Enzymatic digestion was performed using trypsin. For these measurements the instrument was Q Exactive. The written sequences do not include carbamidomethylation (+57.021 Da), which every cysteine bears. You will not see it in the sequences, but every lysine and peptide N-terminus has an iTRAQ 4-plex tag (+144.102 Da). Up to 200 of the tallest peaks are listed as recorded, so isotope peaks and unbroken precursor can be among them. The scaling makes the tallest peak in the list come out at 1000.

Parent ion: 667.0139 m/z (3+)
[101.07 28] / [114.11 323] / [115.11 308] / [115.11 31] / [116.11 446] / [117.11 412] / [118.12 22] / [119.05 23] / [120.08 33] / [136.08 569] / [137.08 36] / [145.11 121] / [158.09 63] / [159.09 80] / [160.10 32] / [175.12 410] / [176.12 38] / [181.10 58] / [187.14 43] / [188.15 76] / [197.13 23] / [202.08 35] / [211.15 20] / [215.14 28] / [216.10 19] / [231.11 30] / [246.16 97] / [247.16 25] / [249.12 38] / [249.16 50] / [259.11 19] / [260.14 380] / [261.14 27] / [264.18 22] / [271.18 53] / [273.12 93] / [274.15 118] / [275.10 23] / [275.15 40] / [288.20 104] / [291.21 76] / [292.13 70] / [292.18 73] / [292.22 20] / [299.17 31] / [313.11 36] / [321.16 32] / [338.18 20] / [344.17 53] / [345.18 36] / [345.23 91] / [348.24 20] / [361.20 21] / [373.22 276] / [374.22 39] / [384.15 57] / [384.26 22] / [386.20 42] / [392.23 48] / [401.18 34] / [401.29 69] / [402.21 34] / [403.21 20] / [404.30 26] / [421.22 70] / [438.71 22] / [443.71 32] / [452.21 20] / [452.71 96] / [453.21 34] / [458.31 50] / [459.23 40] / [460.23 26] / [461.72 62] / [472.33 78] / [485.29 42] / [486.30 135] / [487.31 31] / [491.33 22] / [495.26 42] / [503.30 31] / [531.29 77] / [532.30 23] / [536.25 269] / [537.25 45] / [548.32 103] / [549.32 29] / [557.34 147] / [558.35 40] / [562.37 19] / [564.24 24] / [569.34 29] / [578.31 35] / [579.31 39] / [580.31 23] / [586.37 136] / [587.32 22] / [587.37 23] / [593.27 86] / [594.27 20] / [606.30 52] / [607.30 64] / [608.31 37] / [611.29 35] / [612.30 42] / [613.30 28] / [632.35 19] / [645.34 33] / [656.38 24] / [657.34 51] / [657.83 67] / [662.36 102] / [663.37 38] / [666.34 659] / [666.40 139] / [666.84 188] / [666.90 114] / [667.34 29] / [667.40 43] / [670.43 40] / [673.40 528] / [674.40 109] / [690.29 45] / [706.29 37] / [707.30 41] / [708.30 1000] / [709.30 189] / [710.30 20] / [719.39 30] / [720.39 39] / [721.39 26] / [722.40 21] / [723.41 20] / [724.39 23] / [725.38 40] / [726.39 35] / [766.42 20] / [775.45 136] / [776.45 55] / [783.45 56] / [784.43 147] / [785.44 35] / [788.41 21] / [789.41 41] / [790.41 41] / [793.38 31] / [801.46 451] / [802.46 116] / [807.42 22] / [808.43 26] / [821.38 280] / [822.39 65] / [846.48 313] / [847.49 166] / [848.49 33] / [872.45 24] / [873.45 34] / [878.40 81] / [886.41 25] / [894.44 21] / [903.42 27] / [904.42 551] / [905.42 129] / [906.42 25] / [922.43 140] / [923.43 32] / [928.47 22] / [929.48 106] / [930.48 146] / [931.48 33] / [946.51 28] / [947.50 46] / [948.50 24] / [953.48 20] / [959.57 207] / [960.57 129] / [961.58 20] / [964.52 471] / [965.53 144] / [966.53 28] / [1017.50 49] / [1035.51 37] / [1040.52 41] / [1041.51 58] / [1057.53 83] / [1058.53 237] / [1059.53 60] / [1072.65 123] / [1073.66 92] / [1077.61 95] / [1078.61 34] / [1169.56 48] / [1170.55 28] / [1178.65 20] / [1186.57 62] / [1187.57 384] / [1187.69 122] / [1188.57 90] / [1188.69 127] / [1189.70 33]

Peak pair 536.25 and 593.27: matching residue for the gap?
The difference is 57.02, which corresponds to glycine (G), residue mass 57.02.

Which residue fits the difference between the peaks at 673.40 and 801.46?
The gap equals 128.06 and corresponds to glutamine (Q), which has a residue mass of 128.06.

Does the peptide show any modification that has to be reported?
No modifications to list.

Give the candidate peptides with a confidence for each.
- FEDGDLTLYQSNAILR - very high

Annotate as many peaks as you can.
708.30	b5
136.08	immonium Y
904.42	b7-18
673.40	y6
964.52	y8
801.46	y7
116.11	reporter
117.11	reporter
175.12	y1
114.11	reporter
115.11	reporter
821.38	b6
536.25	b3
709.30	b5+i
784.43	y7-17
965.53	y8+i
922.43	b7
586.37	y5
905.42	b7-18+i
145.11	whole tag
802.46	y7+i
674.40	y6+i
288.20	y2
1077.61	y9
273.12	int(SNA)
593.27	b4
472.33	y4
292.18	b1
292.13	int(YQ)
421.22	b2
401.29	y3
822.39	b6+i
158.09	y1-17
783.45	y7-18
271.18	y2-17
1017.50	b8-18
392.23	y7-18^2
947.50	y8-17
537.25	b3+i
690.29	b5-18
187.14	int(LT-28)
386.20	int(SNAI)
176.12	y1+i
1035.51	b8
137.08	immonium Y+i
202.08	int(SN)
1078.61	y9+i
401.18	int(QSNA)
120.08	immonium F
923.43	b7+i
299.17	int(NAI)
115.11	reporter
569.34	y5-17
946.51	y8-18
101.07	immonium Q
215.14	int(LT)
966.53	y8+2i
906.42	b7-18+2i
948.50	y8-17+i
656.38	y6-17
587.37	y5+i
197.13	int(LT-18)
264.18	a1
118.12	reporter+i
384.26	y3-17
894.44	a7
710.30	b5+2i
1178.65	y10
594.27	b4+i
216.10	int(QS)

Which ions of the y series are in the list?
y1, y2, y3, y4, y5, y6, y7, y8, y9 and y10.

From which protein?
Glutathione S-transferase P 2 (Gstp2, P46425), residues 56 to 71; number of other genes with the same peptide: 1.

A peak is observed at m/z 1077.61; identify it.
The ion observed at m/z 1077.61 is y9. It represents the last 9 residues (LYQSNAILR), charge 1+.